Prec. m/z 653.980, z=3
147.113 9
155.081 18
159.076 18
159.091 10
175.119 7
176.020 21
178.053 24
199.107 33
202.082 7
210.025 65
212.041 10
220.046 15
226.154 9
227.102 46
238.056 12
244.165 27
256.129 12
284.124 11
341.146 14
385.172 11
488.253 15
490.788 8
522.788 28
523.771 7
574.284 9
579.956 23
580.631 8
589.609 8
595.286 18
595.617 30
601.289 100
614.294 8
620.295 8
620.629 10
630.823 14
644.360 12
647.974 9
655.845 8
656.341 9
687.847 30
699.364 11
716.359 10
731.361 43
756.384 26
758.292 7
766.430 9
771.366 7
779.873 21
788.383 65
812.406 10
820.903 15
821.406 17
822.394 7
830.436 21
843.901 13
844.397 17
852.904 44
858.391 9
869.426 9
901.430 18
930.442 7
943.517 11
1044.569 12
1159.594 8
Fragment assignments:
m/z 147.113: y1 +K
m/z 244.165: y2 +P
m/z 488.253: y4 +PM(+15.99)
m/z 644.360: y5 +R
m/z 830.436: y6 +W
m/z 943.517: y7 +L
m/z 1044.569: y8 +T
m/z 522.788: y8 2+
m/z 1159.594: y9 +D
m/z 630.823: y10 2+ +T
m/z 687.847: y11 2+ +N
m/z 731.361: y12 2+ +S
m/z 788.383: y13 2+ +N
m/z 852.904: y14 2+ +E
m/z 901.430: y15 2+ +P
m/z 601.289: y15 3+
m/z 620.295: y16 3+ +G
m/z 159.076: b2 +TG
m/z 256.129: b3 +P
m/z 385.172: b4 +E
m/z 226.154: y2-H2O
m/z 766.430: y6-CH4SO
m/z 490.788: y8-CH4SO 2+
m/z 655.845: y11-CH4SO 2+
m/z 699.364: y12-CH4SO 2+
m/z 756.384: y13-CH4SO 2+
m/z 779.873: y13-NH3 2+
m/z 820.903: y14-CH4SO 2+
m/z 843.901: y14-H2O 2+
m/z 844.397: y14-NH3 2+
m/z 869.426: y15-CH4SO 2+
m/z 647.974: parent-H2O 3+
m/z 155.081: int. GP
m/z 199.107: int. PE-CO
m/z 202.082: int. NS
m/z 227.102: int. PE
m/z 284.124: int. GPE
m/z 341.146: int. PEN
m/z 159.091: immonium W
m/z 620.629: y16 3+ iso1
m/z 656.341: y11-CH4SO 2+ iso1
m/z 821.406: y14-CH4SO 2+ iso1
Peptide call: TGPENSNTDTLWRPM(+15.99)PK (confident)
Modifications: oxidation on M15
Elemental formula: C83H130N24O29S
Bonds covered: 15 of 16
Source protein: MAX gene-associated protein (Mga, A2AWL7)
Protein's organism: Mus musculus
Order not fixed by the main ion series: P14-M15

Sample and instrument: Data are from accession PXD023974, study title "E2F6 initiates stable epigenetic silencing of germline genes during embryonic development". The analysed material came from Mus musculus. Recorded for this sample: strain: E14TG2a embryonic stem cells; material: nuclear extract; genotype: 3xHA-E2F6 expressing; treatment: anti-HA immunoprecipitation. Instrument: Q Exactive Plus.